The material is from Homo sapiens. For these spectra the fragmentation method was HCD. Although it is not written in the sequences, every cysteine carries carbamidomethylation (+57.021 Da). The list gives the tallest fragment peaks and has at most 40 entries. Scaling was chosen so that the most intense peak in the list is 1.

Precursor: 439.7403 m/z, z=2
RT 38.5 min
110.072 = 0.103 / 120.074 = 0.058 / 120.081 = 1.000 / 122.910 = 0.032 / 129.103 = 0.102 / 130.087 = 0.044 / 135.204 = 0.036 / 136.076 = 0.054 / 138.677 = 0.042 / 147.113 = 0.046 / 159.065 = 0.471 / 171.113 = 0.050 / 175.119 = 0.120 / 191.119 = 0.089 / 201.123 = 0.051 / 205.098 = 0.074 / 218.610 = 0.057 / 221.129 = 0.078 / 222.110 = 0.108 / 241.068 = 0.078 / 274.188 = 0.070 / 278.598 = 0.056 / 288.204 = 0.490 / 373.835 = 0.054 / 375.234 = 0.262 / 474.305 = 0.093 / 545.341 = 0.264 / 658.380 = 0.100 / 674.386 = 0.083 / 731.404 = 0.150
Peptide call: FGQ[+0.9840]AVSLR
How sure: confident, 99%
Formula: C39H63N11O12
Calculated mass: 877.4658 Da
Matched intensity: 61%
From protein: Zinc finger protein 576 (ZNF576, Q9H609)
Neutral mass: 877.466 Da
Peak assignments: [(175.119, "y1"), (288.204, "y2"), (375.234, "y3"), (474.305, "y4"), (545.341, "y5"), (674.386, "y6"), (731.404, "y7"), (205.098, "b2"), (171.113, "int AV"), (201.123, "int SL"), (120.081, "immonium F")]